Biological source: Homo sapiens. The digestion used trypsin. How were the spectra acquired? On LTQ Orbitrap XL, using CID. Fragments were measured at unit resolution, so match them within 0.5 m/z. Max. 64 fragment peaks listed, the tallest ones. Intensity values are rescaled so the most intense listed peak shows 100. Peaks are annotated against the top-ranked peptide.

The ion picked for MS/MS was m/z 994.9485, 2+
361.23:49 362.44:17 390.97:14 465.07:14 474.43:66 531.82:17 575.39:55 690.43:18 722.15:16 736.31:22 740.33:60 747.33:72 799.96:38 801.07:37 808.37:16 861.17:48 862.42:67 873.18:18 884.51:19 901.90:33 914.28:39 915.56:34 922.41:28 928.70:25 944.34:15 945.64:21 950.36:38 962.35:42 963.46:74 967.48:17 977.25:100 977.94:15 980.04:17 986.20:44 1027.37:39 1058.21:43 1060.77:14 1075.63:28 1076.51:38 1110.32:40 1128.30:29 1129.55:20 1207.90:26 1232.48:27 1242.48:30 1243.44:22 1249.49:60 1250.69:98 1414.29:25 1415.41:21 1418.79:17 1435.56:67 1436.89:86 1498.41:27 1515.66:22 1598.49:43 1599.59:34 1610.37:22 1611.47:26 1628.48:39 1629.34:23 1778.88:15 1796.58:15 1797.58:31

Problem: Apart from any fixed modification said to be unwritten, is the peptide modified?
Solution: Yes. Mods: propionamide on C7.

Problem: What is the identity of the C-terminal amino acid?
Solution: That is arginine (R).

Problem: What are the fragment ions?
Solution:
mz,ion
361.23,y2
474.43,y3
575.39,y4
690.43,y5
747.33,y6
861.17,y7
962.35,y8
1075.63,y9
1249.49,y10
1435.56,y11
1598.49,y12
799.96,y12++
901.90,y14++
390.97,b4
740.33,b6
914.28,b7
1027.37,b8
1128.30,b9
1242.48,b10
1414.29,b12
1515.66,b13
1628.48,b14
944.34,y8-H2O
1232.48,y10-NH3
722.15,b6-H2O
1110.32,b9-H2O
1498.41,b13-NH3
1611.47,b14-NH3
1796.58,b15-H2O
986.20,p-H2O++
1243.44,b10 M+1
1415.41,b12 M+1
1599.59,y12 M+1
1629.34,b14 M+1

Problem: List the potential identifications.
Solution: DAGFYWC[+71.0371]LTNGDTLWR
Match confidence: 0.90
Not ruled out: none

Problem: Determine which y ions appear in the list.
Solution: y2, y3, y4, y5, y6, y7, y8, y9, y10, y11, y12 and y14.